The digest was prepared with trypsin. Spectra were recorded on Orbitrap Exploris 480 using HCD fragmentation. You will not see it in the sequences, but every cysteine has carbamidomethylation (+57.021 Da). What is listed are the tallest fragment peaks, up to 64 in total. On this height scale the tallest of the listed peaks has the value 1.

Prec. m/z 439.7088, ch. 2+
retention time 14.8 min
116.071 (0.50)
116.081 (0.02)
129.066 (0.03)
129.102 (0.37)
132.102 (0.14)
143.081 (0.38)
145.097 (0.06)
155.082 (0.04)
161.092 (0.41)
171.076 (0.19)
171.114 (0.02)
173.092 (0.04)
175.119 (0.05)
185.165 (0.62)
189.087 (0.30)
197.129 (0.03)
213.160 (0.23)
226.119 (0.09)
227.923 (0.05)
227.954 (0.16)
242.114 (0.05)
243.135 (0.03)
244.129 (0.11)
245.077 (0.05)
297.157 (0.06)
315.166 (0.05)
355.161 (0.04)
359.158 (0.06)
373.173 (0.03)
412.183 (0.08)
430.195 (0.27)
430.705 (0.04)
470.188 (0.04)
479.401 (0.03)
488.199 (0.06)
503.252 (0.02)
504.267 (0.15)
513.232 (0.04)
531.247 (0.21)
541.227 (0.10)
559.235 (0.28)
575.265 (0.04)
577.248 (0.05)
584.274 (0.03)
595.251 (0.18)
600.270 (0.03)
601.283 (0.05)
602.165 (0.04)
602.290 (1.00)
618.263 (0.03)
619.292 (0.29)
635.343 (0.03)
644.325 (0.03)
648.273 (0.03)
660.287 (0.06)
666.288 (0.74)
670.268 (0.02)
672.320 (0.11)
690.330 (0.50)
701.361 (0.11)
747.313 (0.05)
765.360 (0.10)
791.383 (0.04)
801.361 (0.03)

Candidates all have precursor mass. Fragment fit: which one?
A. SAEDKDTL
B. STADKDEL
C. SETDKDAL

Option B.

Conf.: high, 99%
Fragment annotation:
* 132.102 = y1
* 161.092 = a2
* 171.076 = b2-H2O
* 189.087 = b2
* 242.114 = b3-H2O
* 243.135 = y2-H2O
* 315.166 = internal-ADK
* 355.161 = internal-KDE-H2O
* 359.158 = internal-DKD
* 373.173 = internal-KDE
* 430.195 = internal-ADKD
* 430.705 = prec-H2O 2+
* 488.199 = internal-DKDE
* 503.252 = b5
* 504.267 = y4
* 600.270 = b6-H2O
* 601.283 = y5-H2O
* 619.292 = y5
* 672.320 = y6-H2O
* 690.330 = y6
* 747.313 = b7
* 791.383 = y7